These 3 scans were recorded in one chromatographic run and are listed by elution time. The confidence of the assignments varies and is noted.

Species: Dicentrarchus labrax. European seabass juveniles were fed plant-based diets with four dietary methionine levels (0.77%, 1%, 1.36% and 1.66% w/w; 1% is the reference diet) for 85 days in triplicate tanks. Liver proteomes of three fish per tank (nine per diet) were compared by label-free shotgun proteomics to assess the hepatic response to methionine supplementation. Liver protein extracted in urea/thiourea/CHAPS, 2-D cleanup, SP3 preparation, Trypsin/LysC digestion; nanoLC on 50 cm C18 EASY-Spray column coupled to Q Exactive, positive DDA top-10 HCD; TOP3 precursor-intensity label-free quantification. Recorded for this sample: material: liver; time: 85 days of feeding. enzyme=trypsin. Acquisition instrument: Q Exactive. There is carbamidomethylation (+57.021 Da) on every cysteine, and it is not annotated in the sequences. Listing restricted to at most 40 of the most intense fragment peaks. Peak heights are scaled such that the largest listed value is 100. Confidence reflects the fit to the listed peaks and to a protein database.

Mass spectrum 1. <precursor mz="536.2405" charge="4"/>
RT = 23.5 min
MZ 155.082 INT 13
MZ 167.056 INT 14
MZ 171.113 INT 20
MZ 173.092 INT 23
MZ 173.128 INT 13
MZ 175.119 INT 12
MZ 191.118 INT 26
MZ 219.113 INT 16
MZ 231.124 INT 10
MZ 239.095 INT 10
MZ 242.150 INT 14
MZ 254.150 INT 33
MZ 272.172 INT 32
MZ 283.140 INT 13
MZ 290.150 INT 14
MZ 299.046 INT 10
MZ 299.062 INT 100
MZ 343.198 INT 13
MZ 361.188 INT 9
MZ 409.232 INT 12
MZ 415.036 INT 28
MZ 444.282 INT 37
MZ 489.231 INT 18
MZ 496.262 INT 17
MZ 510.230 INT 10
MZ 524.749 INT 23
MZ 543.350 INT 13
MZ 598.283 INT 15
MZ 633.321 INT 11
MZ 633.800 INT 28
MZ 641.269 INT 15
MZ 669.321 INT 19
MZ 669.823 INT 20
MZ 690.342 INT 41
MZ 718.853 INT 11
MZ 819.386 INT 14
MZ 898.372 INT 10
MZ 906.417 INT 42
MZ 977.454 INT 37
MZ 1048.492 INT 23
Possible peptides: {"KHEDMCPSTHNM(+15.99)DVPSIK": "80%", "KHEDM(+15.99)CPSTHNMDVPSIK": "5%"}
Explained peaks (best match): 444.282 y4+, 641.269 b5+, 543.350 y5+, 510.230 b4+

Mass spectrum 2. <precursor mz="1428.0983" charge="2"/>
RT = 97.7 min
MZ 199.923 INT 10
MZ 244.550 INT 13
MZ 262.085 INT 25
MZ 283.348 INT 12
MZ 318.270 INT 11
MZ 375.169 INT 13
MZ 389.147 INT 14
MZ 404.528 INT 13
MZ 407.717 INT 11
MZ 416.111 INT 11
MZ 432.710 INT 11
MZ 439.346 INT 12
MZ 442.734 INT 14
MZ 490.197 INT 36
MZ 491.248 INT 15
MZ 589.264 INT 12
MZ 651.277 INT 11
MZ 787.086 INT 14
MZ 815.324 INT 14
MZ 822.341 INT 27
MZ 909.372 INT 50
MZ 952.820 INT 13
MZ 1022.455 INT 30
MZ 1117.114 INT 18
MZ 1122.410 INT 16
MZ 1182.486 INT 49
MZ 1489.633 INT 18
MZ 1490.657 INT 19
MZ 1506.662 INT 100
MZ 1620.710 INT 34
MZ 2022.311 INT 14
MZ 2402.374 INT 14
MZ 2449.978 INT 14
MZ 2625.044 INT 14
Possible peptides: {"TCLDVDECELNPNICLSGNCENTK": "99%"}
Explained peaks: 1506.662 y13+, 909.372 y8+, 1182.486 y10+, 490.197 b4+, 1620.710 y14+, 1022.455 y9+, 822.341 y7+, 262.085 b2+, 1489.633 y13-NH3+, 1122.410 b9+, 491.248 y4+, 815.324 b7-H2O+, 389.147 CLD internal, 375.169 b3+, 589.264 b5+, 651.277 y5+

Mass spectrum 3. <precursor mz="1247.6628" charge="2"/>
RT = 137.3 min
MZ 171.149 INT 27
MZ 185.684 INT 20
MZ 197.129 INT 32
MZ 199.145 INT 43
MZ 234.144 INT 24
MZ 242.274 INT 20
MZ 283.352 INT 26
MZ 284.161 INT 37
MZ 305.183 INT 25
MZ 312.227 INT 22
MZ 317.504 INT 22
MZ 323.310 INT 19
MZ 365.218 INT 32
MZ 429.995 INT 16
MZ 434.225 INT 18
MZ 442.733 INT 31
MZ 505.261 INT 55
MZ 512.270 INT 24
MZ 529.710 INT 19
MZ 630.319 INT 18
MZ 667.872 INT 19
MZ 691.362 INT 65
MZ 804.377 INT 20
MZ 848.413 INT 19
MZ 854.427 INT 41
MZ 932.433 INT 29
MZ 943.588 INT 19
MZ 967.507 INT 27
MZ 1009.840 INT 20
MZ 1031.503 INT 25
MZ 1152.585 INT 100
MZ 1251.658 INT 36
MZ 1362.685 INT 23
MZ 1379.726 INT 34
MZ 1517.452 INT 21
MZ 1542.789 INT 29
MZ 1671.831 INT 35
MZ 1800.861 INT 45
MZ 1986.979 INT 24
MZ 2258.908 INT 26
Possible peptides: {"VVLPVSVEEYQVGQLYSVAEASK": "99%"}
Explained peaks: 1152.585 y11+, 691.362 y7+, 505.261 y5+, 1800.861 y16+, 199.145 b2+, 854.427 y8+, 284.161 PVS internal, 1251.658 y12+, 1671.831 y15+, 1379.726 y13+, 197.129 PV internal, 1542.789 y14+, 171.149 a2+, 967.507 y9+, 305.183 y3+, 234.144 y2+, 1986.979 y18+, 512.270 PVSVE internal, 1362.685 y13-NH3+, 312.227 b3+, 434.225 y4+